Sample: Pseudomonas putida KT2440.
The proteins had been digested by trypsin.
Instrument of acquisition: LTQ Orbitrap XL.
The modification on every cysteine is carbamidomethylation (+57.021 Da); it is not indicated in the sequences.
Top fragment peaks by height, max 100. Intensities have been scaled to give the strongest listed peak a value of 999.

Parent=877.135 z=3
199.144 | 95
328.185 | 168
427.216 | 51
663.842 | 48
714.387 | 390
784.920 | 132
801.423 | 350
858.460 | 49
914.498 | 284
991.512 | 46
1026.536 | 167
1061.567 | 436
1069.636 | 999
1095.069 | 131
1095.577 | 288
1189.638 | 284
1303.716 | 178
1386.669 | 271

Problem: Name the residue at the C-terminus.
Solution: Arginine, symbol R.

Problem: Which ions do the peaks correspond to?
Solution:
1061.57: y9+
714.39: y6+
801.42: y7+
1095.58: y19++ M+1
914.50: b9+
1189.64: y10+
1303.72: b12+
328.19: b3+
1026.54: y18++
784.92: b14++
1095.07: y19++
199.14: b2+
858.46: b15++
663.84: y11++

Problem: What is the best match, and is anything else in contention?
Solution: VVEIHAAHGYLLHQFLSPLSNQR
Conf.: 85%
Other possibilities: VVELHAAHGYLLHQFLSPLSNQR (prob. 15%)
Leucine and isoleucine cannot be told apart here.

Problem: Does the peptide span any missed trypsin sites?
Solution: Missed cleavages: none.

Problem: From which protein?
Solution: Xenobiotic reductase (PP_1478, Q88MU0), residues 173 to 195.